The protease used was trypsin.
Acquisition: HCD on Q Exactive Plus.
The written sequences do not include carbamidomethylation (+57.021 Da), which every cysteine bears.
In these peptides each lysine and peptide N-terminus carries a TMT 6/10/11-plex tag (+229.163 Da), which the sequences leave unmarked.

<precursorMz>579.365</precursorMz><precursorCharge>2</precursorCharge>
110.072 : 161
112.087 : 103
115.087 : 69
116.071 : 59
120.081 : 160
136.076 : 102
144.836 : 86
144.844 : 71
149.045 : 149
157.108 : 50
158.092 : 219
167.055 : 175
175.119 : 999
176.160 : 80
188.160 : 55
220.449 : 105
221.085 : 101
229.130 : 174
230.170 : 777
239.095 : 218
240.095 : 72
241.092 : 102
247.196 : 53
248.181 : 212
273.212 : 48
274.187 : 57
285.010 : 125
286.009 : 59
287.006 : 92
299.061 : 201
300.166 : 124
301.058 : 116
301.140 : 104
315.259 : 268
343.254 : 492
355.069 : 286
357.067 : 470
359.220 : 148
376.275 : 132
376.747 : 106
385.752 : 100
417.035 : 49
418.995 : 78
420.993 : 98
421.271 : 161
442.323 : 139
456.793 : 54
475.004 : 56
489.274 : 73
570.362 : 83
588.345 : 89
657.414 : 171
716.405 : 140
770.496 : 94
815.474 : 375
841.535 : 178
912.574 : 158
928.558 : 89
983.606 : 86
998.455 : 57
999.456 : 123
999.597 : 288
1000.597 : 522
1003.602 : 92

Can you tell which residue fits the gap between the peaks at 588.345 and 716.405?
Measured gap 128.060 versus residue mass 128.059: a match to glutamine (Q).

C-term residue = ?
Arginine, R.

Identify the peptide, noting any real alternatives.
IVQSLAAAR
Confidence: very high, 99%
Also possible: n/a

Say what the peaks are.
175.119 → y1
588.345 → y6
716.405 → y7
815.474 → y8
343.254 → b1
442.323 → b2
657.414 → b4
770.496 → b5
841.535 → b6
912.574 → b7
983.606 → b8
157.108 → y1-H2O
158.092 → y1-NH3
229.130 → y2-NH3
300.166 → y3-NH3
315.259 → a1
570.362 → parent-H2O++
112.087 → immonium R-NH3
230.170 → intact tag

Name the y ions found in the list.
y1, y6, y7 and y8.

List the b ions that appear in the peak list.
b1, b2, b4, b5, b6, b7 and b8.

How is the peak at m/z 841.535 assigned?
The ion b6 accounts for m/z 841.535: the first 6 residues (IVQSLA), charge 1+.